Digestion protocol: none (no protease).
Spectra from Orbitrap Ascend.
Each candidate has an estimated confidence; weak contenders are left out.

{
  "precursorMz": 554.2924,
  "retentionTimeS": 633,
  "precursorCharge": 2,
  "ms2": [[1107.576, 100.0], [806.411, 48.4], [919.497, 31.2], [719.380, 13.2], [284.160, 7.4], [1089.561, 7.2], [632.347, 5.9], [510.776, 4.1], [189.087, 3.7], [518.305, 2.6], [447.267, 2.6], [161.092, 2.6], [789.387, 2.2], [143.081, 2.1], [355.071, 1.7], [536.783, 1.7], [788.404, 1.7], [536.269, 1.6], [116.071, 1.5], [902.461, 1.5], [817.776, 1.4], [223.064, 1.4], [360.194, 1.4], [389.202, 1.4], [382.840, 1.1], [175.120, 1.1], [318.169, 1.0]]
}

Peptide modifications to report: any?
No, nothing to report.

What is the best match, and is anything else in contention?
STISSNASKGR
Confidence: confident, 99%

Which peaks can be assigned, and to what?
161.09: a(2), 175.12: y(1), 189.09: b(2), 284.16: b(3)-H2O, 360.19: y(7)++, 389.20: b(4), 447.27: y(4), 510.78: y(10)++, 518.31: y(5), 632.35: y(6), 719.38: y(7), 788.40: y(8)-H2O, 789.39: y(8)-NH3, 806.41: y(8), 902.46: y(9)-NH3, 919.50: y(9), 1107.58: precursor

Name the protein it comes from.
PRELI domain containing protein 3B (PRELID3B, Q9Y3B1), residues 147 to 157.

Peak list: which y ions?
y1, y4, y5, y6, y7, y8, y9 and y10.